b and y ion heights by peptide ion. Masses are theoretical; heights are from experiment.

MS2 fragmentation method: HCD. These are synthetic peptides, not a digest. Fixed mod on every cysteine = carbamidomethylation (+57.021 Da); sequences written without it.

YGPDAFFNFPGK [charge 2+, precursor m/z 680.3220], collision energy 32
147.1128;0.15 <y1>,
204.1343;0.16 <y2>,
221.0921;0.11 <b2>,
301.1870;1.00 <y3>,
433.1718;0.07 <b4>,
448.2554;0.21 <y4>,
504.2089;0.03 <b5>,
562.2984;0.15 <y5>,
570.2797;0.37 <y10 2+>,
598.7904;0.04 <y11 2+>,
651.2773;0.03 <b6>,
709.3668;0.38 <y6>,
856.4352;0.37 <y7>,
927.4723;0.28 <y8>,
1042.4993;0.29 <y9>,
1139.5520;0.06 <y10>,
1196.5735;0.09 <y11>

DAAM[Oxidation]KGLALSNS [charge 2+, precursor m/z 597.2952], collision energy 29
106.0499;0.17 <y1>,
187.0713;0.44 <b2>,
220.0928;0.83 <y2>,
258.1085;0.35 <b3>,
307.1248;0.68 <y3>,
352.1758;0.02 <b7 2+>,
387.6944;0.26 <b8 2+>,
405.1439;0.33 <b4>,
420.2089;0.28 <y4>,
444.2364;0.28 <b9 2+>,
468.7446;0.02 <y9 2+>,
487.7524;0.20 <b10 2+>,
491.2460;0.13 <y5>,
504.2632;0.12 <y10 2+>,
533.2388;0.09 <b5>,
539.7817;0.04 <y11 2+>,
544.7739;0.12 <b11 2+>,
590.2603;0.09 <b6>,
604.3301;0.01 <y6>,
703.3444;0.51 <b7>,
774.3815;1.00 <b8>,
789.4465;0.14 <y8>,
887.4655;0.76 <b9>,
936.4819;0.12 <y9>,
974.4976;0.32 <b10>,
1007.5190;0.08 <y10>,
1088.5405;0.03 <b11>

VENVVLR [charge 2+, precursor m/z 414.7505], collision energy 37
175.1190;0.51 <y1>,
229.1183;0.25 <b2>,
288.2030;0.25 <y2>,
343.1612;0.20 <b3>,
387.2714;0.33 <y3>,
442.2296;0.03 <b4>,
486.3398;0.21 <y4>,
600.3828;1.00 <y5>,
729.4254;0.53 <y6>

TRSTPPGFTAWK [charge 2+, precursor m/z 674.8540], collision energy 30
147.1128;0.52 <y1>,
258.1561;0.07 <b2>,
333.1921;0.66 <y2>,
404.2292;0.19 <y3>,
422.7192;0.08 <b8 2+>,
446.2358;0.24 <b4>,
473.2431;0.20 <b9 2+>,
505.2769;0.14 <y4>,
508.7616;0.10 <b10 2+>,
601.8013;0.11 <b11 2+>,
652.3453;0.05 <y5>,
697.3628;0.10 <b7>,
806.4196;0.06 <y7>,
844.4312;0.19 <b8>,
903.4723;0.31 <y8>,
945.4789;0.22 <b9>,
1004.5200;0.02 <y9>,
1016.5160;1.00 <b10>,
1091.5520;0.08 <y10>,
1202.5953;0.36 <b11>

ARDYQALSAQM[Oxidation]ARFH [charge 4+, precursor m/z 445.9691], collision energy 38
156.0768;1.00 <y1>,
172.0899;0.02 <b3 2+>,
228.1455;0.20 <b2>,
253.6215;0.02 <b4 2+>,
265.6453;0.02 <y4 2+>,
303.1452;0.22 <y2>,
317.6508;0.12 <b5 2+>,
339.1630;0.06 <y5 2+>,
343.1725;0.95 <b3>,
353.1694;0.04 <b6 2+>,
383.1941;0.01 <y10 3+>,
403.1923;0.12 <y6 2+>,
438.7109;0.20 <y7 2+>,
459.2463;0.17 <y3>,
480.2347;0.01 <y12 3+>,
482.2269;0.29 <y8 2+>,
506.2358;0.60 <b4>,
530.2834;0.44 <y4>,
538.7689;0.03 <y9 2+>,
574.2875;0.02 <y10 2+>,
634.2944;0.60 <b5>,
705.3315;0.42 <b6>,
805.3774;0.11 <y6>,
818.4155;0.02 <b7>,
876.4145;0.04 <y7>,
963.4465;0.06 <y8>

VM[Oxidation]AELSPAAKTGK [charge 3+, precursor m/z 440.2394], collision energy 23
147.1128;0.02 <y1>,
204.1343;0.01 <y2>,
247.1111;0.27 <b2>,
252.6606;0.01 <y5 2+>,
305.1819;0.03 <y3>,
318.1482;0.04 <b3>,
336.7056;0.64 <y7 2+>,
380.2216;0.10 <y8 2+>,
433.2769;0.04 <y4>,
436.7636;0.12 <y9 2+>,
447.1908;0.08 <b4>,
501.2849;0.10 <y10 2+>,
504.3140;0.10 <y5>,
536.8035;1.00 <y11 2+>,
560.2748;0.12 <b5>,
575.3511;0.08 <y6>,
586.8026;0.01 <b12 2+>,
610.3212;0.37 <y12 2+>,
647.3069;0.06 <b6>,
672.4039;0.25 <y7>,
759.4359;0.06 <y8>,
872.5200;0.03 <y9>